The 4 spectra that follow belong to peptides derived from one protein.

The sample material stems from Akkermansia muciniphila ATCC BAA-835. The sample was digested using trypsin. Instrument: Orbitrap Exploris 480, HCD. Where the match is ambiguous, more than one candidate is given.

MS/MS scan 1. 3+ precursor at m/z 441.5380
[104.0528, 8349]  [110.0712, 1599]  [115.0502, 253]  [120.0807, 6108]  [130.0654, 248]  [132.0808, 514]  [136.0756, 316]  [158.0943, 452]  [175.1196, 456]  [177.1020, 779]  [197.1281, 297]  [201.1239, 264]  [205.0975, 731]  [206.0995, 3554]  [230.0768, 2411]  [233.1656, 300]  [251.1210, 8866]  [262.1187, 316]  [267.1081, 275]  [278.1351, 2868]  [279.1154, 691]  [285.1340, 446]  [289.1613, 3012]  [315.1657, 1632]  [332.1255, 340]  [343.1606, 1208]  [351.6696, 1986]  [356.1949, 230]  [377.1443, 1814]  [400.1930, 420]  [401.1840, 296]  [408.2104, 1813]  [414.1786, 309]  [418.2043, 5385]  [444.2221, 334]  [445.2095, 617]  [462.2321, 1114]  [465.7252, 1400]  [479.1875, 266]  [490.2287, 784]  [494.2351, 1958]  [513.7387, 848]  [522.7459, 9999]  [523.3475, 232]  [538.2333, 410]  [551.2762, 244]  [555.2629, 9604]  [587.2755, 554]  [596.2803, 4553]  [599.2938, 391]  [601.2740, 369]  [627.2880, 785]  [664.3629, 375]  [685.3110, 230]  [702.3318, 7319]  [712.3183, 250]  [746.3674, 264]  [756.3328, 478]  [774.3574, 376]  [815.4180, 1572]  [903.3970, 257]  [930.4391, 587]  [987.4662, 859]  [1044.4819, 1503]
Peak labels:
- y1 +R, 175.1196
- y3 +GG, 289.1613
- y4 +E, 418.2043
- y5 +H, 555.2629
- y5++, 278.1351
- y6 +F, 702.3318
- y6++, 351.6696
- y7 +L, 815.4180
- y7++, 408.2104
- y8 +D, 930.4391
- y8++, 465.7252
- y9 +G, 987.4662
- y9++, 494.2351
- y10 +G, 1044.4819
- y10++, 522.7459
- y11++ +F, 596.2803
- b2 +MF, 279.1154
- y1-NH3, 158.0943
- y4-H2O, 400.1930
- y5-NH3, 538.2333
- y6-NH3, 685.3110
- y10-H2O++, 513.7387
- y11-H2O++, 587.2755
- a2, 251.1210
- internal GG, 115.0502
- internal FG-CO, 177.1020
- internal FG, 205.0975
- internal GGD, 230.0768
- internal FGG, 262.1187
- internal HE, 267.1081
- internal FH, 285.1340
- internal GGDL, 343.1606
- internal FGGD, 377.1443
- internal FHE, 414.1786
- imm(M), 104.0528
- imm(H), 110.0712
- imm(F), 120.0807
First choice: MFGGDLFHEGGR - high, 99%

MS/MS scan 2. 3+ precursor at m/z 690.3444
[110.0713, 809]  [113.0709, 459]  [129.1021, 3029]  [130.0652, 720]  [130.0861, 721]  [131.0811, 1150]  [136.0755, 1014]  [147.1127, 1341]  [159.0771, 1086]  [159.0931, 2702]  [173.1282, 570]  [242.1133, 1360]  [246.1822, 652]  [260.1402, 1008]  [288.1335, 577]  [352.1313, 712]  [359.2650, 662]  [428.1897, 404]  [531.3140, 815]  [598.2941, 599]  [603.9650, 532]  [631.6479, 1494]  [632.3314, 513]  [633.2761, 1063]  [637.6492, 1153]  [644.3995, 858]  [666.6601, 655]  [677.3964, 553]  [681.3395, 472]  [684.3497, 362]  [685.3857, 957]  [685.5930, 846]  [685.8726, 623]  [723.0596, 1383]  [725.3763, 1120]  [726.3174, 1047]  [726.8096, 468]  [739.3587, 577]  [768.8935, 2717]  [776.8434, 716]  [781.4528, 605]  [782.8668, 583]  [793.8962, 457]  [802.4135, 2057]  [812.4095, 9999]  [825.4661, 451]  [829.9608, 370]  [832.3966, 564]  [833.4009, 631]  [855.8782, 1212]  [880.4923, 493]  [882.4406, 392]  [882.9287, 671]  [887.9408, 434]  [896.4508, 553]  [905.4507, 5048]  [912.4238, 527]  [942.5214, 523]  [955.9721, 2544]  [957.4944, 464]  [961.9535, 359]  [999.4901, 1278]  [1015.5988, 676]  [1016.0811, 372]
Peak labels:
- y1 +K, 147.1127
- y2 +V, 246.1822
- y3 +I, 359.2650
- y5 +GD, 531.3140
- y6 +L, 644.3995
- y7 +H, 781.4528
- y12++, 725.3763
- y13++ +S, 768.8935
- y14++ +S, 812.4095
- y15++ +W, 905.4507
- y15+++, 603.9650
- y16++ +T, 955.9721
- y16+++, 637.6492
- y17++ +S, 999.4901
- y17+++, 666.6601
- b2 +AS, 159.0771
- b15++, 855.8782
- b16++ +I, 912.4238
- b17++ +V, 961.9535
- y1-H2O, 129.1021
- y1-NH3, 130.0861
- y15-H2O++, 896.4508
- b3-H2O, 242.1133
- b4-H2O, 428.1897
- a2, 131.0811
- internal TW-CO, 260.1402
- internal TW, 288.1335
- imm(H), 110.0713
- imm(Y), 136.0755
- imm(W), 159.0931
First choice: ASTWSSGERYYHLGDIVK - high, 99%

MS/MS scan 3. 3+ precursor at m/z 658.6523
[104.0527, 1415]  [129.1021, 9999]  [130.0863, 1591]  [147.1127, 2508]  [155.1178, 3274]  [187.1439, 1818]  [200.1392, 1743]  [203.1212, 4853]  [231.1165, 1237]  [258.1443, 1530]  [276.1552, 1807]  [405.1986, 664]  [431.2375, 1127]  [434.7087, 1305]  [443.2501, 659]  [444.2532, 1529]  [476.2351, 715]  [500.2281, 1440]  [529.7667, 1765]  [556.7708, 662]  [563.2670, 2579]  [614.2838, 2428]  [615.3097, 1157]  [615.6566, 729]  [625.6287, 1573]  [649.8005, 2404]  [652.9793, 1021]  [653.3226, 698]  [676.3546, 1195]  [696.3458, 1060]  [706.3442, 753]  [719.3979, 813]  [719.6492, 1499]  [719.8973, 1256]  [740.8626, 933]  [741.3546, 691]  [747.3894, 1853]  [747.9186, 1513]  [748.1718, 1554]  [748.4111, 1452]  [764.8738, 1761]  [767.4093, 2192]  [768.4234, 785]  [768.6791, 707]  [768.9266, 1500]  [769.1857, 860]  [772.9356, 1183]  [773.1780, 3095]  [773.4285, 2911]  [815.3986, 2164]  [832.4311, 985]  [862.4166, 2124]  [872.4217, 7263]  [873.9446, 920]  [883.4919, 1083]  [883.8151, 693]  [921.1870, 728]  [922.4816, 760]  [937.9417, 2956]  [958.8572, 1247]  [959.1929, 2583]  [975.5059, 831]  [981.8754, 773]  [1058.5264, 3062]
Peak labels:
- y1 +K, 147.1127
- y2 +E, 276.1552
- y3 +E, 405.1986
- y4 +A, 476.2351
- y5 +S, 563.2670
- y6 +L, 676.3546
- y7 +A, 747.3894
- y8 +D, 862.4166
- y9 +L, 975.5059
- y12++ +REM, 696.3458
- y13++ +H, 764.8738
- y14++ +T, 815.3986
- y15++ +N, 872.4217
- y16++ +M, 937.9417
- y16+++, 625.6287
- b2 +VM, 231.1165
- b7++, 434.7087
- b8++ +M, 500.2281
- b9++ +L, 556.7708
- b10++ +D, 614.2838
- b11++ +A, 649.8005
- b12++ +L, 706.3442
- y1-H2O, 129.1021
- y1-NH3, 130.0863
- y2-H2O, 258.1443
- b13-H2O++, 740.8626
- b13-NH3++, 741.3546
- a2, 203.1212
- precursor-NH3+++, 652.9793
- imm(M), 104.0527
First choice: VMNTHREMLDALSAEEK - high, 99%

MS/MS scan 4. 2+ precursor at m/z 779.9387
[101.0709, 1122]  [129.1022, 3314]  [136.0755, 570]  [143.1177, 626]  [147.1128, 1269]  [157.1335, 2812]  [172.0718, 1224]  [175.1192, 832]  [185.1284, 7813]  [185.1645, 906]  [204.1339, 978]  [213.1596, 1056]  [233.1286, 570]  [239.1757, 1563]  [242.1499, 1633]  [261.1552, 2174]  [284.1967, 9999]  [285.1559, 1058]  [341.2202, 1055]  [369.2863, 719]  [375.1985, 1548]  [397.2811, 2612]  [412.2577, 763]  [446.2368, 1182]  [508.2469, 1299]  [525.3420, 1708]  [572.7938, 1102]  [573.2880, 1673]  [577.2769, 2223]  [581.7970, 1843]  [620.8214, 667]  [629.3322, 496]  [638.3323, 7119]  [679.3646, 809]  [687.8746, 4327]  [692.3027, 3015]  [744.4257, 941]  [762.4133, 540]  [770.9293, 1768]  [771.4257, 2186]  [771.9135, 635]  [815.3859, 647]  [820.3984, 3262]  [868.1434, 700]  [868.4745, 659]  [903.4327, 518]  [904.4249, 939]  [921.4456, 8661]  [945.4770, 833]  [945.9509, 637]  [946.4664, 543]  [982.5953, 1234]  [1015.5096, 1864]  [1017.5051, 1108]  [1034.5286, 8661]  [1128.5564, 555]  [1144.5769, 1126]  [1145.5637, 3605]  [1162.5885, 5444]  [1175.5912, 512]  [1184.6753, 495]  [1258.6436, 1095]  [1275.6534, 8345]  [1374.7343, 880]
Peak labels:
- y1 +K, 147.1128
- y2 +G, 204.1339
- y3 +G, 261.1552
- y4 +N, 375.1985
- y5 +A, 446.2368
- y6 +M, 577.2769
- y7 +D, 692.3027
- y8 +K, 820.3984
- y9 +T, 921.4456
- y10 +L, 1034.5286
- y11 +Q, 1162.5885
- y11++, 581.7970
- y13 +VL, 1374.7343
- y13++, 687.8746
- b2 +AL, 185.1284
- b3 +V, 284.1967
- b4 +L, 397.2811
- b5 +Q, 525.3420
- b9, 982.5953
- b11 +MA, 1184.6753
- y1-H2O, 129.1022
- y9-H2O, 903.4327
- y9-NH3, 904.4249
- y10-NH3, 1017.5051
- y11-H2O, 1144.5769
- y11-NH3, 1145.5637
- y11-H2O++, 572.7938
- y11-NH3++, 573.2880
- y12-NH3, 1258.6436
- y12-H2O++, 629.3322
- y13-NH3++, 679.3646
- a2, 157.1335
- a4, 369.2863
- precursor-H2O++, 770.9293
- precursor-NH3++, 771.4257
- internal NG, 172.0718
- internal LV-CO, 185.1645
- internal LV, 213.1596
- internal LQ, 242.1499
- internal VLQ, 341.2202
- imm(Q), 101.0709
First choice: ALVLQLTKDMANGGK - high, 99%

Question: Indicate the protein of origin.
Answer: Alpha-N-acetylglucosaminidase (Amuc_1220, B2URG0).

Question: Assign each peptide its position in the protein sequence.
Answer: MFGGDLFHEGGR (301-312), ALVLQLTKDMANGGK (360-374), ASTWSSGERYYHLGDIVK (508-525), VMNTHREMLDALSAEEK (723-739).

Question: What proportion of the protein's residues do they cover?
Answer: 7%, that is 62 of 852 residues.